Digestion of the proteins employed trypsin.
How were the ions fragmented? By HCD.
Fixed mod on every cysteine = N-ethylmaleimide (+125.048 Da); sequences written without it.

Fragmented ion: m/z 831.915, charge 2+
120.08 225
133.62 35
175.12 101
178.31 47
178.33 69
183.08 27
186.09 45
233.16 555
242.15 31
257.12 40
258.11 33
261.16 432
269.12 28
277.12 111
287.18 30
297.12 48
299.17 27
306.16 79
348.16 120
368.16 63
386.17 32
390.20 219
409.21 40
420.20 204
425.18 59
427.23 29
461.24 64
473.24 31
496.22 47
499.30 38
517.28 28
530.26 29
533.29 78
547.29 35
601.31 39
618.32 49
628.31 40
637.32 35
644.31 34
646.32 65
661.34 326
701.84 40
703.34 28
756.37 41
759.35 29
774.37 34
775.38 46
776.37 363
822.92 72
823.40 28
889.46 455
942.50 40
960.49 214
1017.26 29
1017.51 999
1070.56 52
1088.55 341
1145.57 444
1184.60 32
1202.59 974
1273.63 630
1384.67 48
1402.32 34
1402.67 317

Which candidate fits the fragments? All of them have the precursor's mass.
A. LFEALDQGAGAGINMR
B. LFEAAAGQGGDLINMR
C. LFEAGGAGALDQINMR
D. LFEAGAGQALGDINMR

It's C: LFEAGGAGALDQINMR.

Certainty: high
Peak assignments: {"F immonium": 120.08, "y1+": 175.12, "int(AGG)": 186.09, "a2+": 233.16, "int(QI)": 242.15, "int(AGGA)": 257.12, "int(EAG)": 258.11, "b2+": 261.16, "int(FE)": 277.12, "y2+": 306.16, "int(FEA)": 348.16, "b3+": 390.20, "y3+": 420.20, "b4+": 461.24, "y4+": 533.29, "a7+": 618.32, "b7-H2O+": 628.31, "y13++": 637.32, "b7+": 646.32, "y5+": 661.34, "y14++": 701.84, "b8+": 703.34, "b9-H2O+": 756.37, "y6-NH3+": 759.35, "b9+": 774.37, "y15++": 775.38, "y6+": 776.37, "p-H2O++": 822.92, "p-NH3++": 823.40, "y7+": 889.46, "y8+": 960.49, "y9+": 1017.51, "y10+": 1088.55, "y11+": 1145.57, "y12+": 1202.59, "y13+": 1273.63, "y14-H2O+": 1384.67, "y14+": 1402.67}